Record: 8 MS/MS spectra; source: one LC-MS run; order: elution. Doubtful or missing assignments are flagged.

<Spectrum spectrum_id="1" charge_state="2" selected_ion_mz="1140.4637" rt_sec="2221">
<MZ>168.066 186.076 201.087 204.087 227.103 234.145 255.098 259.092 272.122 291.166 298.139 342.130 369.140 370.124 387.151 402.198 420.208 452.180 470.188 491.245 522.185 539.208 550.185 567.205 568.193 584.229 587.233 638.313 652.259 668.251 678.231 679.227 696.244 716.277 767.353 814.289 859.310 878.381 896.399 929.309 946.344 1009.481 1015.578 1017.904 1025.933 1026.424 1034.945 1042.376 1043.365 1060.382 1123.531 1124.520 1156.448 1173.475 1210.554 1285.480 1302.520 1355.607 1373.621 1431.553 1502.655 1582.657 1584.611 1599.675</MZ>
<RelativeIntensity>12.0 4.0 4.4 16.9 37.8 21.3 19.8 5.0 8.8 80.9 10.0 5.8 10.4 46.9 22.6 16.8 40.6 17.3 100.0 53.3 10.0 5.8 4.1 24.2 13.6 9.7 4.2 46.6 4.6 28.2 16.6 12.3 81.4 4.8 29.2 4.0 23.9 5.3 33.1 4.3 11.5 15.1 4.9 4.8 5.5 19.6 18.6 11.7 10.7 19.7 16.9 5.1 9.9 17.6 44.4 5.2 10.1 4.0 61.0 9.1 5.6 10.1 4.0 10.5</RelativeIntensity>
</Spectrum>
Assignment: C[Carbamidomethyl]YRYTAYGTAC[Carbamidomethyl]C[Carbamidomethyl]GGFC[Carbamidomethyl]GVR at M+1, probability 60%
Neutral mass: 2278.913 Da (M+1 peak)
Assignments:
491.245 y4
638.313 y5
1584.611 b13

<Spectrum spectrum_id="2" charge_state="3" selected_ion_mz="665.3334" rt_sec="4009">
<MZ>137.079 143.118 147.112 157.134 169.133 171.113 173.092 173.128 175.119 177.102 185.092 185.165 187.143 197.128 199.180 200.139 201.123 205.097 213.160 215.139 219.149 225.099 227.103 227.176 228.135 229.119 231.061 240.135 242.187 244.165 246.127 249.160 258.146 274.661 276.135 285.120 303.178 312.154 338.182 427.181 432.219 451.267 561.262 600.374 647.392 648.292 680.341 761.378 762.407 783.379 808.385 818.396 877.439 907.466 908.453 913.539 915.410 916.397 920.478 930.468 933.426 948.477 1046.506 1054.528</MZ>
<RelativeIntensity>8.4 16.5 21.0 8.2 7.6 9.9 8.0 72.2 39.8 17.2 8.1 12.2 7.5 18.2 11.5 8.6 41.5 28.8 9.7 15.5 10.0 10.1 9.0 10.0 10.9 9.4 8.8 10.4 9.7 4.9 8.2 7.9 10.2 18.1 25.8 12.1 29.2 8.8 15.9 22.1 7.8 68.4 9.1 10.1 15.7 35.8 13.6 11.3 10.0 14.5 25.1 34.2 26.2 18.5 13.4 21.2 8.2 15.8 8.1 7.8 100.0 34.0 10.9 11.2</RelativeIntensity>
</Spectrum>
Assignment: unidentified
Neutral mass: 1992.978 Da

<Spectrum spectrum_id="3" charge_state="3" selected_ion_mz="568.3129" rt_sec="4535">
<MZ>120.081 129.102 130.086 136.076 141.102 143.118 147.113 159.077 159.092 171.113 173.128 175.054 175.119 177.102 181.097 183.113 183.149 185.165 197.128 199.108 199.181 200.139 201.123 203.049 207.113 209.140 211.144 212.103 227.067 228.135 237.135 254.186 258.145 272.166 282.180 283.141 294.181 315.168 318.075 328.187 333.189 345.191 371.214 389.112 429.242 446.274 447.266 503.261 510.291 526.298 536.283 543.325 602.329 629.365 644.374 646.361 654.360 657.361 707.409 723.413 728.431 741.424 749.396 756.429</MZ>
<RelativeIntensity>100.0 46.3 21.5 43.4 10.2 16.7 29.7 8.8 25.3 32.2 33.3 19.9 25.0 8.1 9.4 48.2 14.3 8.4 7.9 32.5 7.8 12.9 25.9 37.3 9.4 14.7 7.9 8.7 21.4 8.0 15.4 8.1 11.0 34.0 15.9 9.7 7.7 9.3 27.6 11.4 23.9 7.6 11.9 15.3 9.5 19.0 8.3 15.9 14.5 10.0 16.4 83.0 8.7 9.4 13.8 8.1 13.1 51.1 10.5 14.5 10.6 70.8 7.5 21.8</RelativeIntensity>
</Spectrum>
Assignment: [Carbamidomethyl]-VMVLDFVTPTPLGTR, probability 65%
Neutral mass: 1701.917 Da
Assignments:
120.081 imm. F
129.102 a1
175.119 y1
272.166 y5++
328.187 internal-VLD
333.189 y3
371.214 y7++
429.242 y4-NH3
446.274 y4
526.298 y5-NH3
543.325 y5
602.329 y11++
644.374 y6
723.413 y7-H2O
741.424 y7

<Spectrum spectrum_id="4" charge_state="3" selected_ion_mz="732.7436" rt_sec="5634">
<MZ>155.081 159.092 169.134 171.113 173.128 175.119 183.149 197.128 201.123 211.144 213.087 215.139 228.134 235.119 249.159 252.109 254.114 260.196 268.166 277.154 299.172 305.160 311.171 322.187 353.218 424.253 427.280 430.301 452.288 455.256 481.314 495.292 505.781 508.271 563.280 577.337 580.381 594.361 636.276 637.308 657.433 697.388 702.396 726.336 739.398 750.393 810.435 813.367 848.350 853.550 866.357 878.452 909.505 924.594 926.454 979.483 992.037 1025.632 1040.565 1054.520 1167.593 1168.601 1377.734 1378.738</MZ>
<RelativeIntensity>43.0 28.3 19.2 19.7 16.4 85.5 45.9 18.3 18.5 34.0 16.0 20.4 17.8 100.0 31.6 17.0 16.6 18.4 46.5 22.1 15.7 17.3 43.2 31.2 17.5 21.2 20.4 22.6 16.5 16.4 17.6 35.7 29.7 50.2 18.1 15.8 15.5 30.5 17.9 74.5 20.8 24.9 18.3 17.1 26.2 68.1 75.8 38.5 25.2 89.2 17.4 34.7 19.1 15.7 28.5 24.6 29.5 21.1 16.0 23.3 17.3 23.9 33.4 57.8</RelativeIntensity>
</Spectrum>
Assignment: no peptide assigned
Neutral mass: 2195.209 Da

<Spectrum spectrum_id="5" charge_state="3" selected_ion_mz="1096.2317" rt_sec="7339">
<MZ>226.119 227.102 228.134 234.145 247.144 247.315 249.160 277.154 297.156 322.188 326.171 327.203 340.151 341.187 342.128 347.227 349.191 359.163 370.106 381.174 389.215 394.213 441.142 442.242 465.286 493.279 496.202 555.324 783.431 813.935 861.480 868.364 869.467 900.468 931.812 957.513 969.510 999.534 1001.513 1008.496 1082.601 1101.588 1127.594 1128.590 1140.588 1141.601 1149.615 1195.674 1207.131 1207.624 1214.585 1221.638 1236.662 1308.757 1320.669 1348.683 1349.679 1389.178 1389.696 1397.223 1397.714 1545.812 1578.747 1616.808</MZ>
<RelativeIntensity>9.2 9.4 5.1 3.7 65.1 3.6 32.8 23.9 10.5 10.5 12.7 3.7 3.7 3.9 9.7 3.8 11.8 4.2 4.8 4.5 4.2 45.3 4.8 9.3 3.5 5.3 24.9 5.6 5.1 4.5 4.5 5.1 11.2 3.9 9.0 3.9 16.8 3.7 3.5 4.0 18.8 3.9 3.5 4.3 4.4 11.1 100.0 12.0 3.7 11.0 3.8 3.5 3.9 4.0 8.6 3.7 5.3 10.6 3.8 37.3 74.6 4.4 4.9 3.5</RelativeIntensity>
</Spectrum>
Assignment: unidentified
Neutral mass: 3285.673 Da

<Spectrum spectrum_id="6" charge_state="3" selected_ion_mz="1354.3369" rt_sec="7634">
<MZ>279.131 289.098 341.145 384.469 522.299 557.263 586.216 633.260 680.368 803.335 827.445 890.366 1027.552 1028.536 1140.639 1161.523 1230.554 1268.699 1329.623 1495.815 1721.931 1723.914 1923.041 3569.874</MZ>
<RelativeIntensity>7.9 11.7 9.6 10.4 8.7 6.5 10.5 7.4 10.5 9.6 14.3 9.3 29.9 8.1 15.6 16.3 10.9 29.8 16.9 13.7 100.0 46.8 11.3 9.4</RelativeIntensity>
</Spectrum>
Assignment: DHTYSQASTGLSVGGIC[Carbamidomethyl]QQFSLPENIQLSLFSASFLR at M+2, probability 80%
Neutral mass: 4059.989 Da (M+2 peak)
Assignments:
289.098 internal-C[Carbamidomethyl]Q
341.145 internal-PEN
522.299 y4
586.216 b5-H2O
680.368 y6
803.335 b7
827.445 y7
890.366 b8
1027.552 y9
1140.639 y10
1161.523 b11
1230.554 b12-H2O
1268.699 y11
1329.623 b13-H2O
1495.815 y13
1721.931 y15

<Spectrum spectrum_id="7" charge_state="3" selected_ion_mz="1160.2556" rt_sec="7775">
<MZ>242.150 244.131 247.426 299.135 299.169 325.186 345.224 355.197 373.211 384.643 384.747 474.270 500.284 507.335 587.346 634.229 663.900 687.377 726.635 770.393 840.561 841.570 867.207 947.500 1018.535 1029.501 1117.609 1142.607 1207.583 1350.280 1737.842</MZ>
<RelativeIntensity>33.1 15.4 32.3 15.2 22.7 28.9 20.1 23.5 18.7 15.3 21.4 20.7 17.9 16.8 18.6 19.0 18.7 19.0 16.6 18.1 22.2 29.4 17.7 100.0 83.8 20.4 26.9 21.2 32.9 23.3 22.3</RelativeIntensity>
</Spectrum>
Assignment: LVWTPLLAAYSIGLQNC[Carbamidomethyl]DDTEVASLC[Carbamidomethyl]LEGIR at M+1, probability 55%
Neutral mass: 3477.745 Da (M+1 peak)
Assignments:
299.169 internal-GLQ
345.224 y3
474.270 y4
500.284 b4
587.346 y5
947.500 y8
1018.535 y9
1117.609 y10

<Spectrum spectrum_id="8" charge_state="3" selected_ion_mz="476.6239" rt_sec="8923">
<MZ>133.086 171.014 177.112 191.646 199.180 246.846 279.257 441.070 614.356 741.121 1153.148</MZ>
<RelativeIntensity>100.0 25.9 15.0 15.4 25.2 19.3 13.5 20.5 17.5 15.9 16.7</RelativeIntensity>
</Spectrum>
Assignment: KAPFQNKQLKPK at M+1, probability 60%
Neutral mass: 1426.850 Da (M+1 peak)
Assignments:
614.356 y10++

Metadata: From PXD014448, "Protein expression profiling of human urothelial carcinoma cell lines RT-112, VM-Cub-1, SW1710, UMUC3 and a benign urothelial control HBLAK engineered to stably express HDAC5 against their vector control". Sample source (organism): Homo sapiens. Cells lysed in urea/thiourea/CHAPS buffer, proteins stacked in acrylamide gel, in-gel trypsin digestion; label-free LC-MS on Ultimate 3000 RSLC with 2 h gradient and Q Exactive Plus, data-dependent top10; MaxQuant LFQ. Conditions of this sample: strain: RT-112; material: cultured cells; genotype: empty vector control; health: urothelial carcinoma; medium: DMEM GlutaMAX with 10% fetal calf serum. The digesting enzyme was trypsin. Peptide fragmentation: HCD.